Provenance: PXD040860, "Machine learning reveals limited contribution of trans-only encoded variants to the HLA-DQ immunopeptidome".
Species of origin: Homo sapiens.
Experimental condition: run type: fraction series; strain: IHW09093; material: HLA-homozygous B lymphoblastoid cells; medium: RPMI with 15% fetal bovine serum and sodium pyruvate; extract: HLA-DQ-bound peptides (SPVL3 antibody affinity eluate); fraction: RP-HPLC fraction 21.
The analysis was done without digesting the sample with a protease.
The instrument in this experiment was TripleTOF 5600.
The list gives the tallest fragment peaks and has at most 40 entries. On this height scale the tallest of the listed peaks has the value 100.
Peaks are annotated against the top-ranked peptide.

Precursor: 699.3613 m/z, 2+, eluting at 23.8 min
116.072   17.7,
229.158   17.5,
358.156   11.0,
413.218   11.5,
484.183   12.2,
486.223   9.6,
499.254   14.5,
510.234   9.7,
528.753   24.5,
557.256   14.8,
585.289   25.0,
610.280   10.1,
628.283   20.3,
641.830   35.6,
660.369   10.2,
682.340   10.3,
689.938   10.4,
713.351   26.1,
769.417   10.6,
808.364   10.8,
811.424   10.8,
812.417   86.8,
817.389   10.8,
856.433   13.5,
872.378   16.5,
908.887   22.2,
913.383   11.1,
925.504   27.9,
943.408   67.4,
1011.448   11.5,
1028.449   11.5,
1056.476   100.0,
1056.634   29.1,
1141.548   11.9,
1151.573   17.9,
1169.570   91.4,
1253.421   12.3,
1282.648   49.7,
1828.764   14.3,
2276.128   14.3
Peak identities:
116.072 → y1
229.158 → y2
1056.634 → y10
557.256 → b5
872.378 → b8
943.408 → b9
1056.476 → b10
528.753 → b10(2+)
1169.570 → b11
585.289 → b11(2+)
1282.648 → b12
641.830 → b12(2+)
1151.573 → b11-H2O
499.254 → internal PKSGE
Proposed peptide: DEPKSGEEALIIP
Chance of being right: 98%
Alternative assignments: nothing close
Mods: none | Formula: C61H100N14O23 | Monoisotopic mass: 1396.7086 Da | Mass error: -0.4 ppm | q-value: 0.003 | Source protein: Integral membrane protein 2B (ITM2B, Q9Y287) | Residues: 18-30 | Measured neutral mass: 1396.708 Da | Residues whose order the peaks leave open: D1-P3, K4-S5, G6-E8